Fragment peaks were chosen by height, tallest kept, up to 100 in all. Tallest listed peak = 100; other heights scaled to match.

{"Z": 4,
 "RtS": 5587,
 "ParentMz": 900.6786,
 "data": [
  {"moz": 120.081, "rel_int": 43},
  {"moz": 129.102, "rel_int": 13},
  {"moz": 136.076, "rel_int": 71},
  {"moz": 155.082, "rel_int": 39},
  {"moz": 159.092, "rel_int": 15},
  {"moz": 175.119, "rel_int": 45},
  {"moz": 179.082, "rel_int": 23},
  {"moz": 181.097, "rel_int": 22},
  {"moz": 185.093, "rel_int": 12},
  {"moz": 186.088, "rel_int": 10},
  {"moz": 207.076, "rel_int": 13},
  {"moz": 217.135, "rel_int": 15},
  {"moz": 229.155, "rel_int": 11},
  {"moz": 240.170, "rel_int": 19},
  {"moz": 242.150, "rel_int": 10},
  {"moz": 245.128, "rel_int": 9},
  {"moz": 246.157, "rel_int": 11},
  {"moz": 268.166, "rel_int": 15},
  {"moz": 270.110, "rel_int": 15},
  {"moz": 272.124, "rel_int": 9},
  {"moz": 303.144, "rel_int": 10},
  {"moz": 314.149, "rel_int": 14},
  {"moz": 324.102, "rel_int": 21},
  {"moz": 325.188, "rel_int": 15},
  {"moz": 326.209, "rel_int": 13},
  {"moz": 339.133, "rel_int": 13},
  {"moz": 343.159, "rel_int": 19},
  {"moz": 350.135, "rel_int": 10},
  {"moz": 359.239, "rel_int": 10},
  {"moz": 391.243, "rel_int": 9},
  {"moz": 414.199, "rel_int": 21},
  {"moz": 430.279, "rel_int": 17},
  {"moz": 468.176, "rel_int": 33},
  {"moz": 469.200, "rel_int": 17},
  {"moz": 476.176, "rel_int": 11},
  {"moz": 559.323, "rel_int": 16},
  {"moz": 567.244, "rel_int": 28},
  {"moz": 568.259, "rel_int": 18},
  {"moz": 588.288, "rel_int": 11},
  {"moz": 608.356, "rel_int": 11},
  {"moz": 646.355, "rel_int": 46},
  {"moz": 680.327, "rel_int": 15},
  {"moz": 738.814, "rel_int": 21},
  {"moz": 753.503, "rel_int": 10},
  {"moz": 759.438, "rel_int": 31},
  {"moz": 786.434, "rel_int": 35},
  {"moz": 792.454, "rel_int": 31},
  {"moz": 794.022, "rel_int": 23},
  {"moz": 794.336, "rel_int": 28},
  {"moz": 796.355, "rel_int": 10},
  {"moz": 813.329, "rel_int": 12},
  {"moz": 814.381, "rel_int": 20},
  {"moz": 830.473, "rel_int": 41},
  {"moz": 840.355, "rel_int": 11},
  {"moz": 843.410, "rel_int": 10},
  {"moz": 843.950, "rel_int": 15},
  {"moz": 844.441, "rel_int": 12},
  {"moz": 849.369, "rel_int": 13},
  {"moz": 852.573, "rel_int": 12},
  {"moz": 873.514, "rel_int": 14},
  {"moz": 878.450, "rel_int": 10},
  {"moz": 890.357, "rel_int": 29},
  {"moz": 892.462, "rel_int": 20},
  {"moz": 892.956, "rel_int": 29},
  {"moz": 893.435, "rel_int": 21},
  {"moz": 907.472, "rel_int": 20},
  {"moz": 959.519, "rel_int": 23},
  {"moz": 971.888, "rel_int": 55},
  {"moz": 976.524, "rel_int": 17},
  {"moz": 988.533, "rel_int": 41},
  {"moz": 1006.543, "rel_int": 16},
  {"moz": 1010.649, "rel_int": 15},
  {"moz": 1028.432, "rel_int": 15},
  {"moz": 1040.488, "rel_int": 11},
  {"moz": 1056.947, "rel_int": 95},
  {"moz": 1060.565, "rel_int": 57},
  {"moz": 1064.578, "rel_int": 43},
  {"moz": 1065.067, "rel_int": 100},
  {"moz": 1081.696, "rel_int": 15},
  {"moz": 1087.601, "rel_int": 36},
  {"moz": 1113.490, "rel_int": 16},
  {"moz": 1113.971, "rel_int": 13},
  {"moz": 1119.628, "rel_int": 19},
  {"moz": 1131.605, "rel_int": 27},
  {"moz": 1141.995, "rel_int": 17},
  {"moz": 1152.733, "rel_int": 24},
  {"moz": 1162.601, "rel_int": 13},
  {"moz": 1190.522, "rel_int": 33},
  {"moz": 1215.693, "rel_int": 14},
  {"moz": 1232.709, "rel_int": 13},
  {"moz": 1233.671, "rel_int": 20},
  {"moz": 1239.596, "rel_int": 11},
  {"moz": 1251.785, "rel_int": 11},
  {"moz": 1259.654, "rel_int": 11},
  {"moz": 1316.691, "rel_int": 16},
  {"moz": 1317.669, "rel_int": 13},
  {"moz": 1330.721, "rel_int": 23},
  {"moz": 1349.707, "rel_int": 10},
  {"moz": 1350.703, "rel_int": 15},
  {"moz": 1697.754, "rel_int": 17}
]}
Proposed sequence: YC(+57.02)FADRPGLGWSDTAPSPFSAGQATEALSEALAR - 90%
Precursor mass error: +1.8 ppm
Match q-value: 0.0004
Order not shown by the fragments: Y1-C2, F3-R6, P7-A15, P16-A21
Ions assigned:
136.076	imm Y
1060.565	y10
646.355	y6
175.119	y1
120.081	imm F
830.473	y8
759.438	y7
1131.605	y11
959.519	y9
324.102	b2
430.279	y4
1697.754	b15
1316.691	y13
559.323	y5
159.092	imm W
325.188	int(PGLG)
268.166	int(PGL)
849.369	b15++
813.329	b6
1259.654	y12
246.157	y2
840.355	b15-H2O++
359.239	y3

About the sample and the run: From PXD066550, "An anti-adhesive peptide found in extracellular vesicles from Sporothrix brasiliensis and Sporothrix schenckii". The sample is from Sporothrix sp. The protease used was trypsin. Peptides were fragmented with HCD and the spectra were recorded on Orbitrap Exploris 480.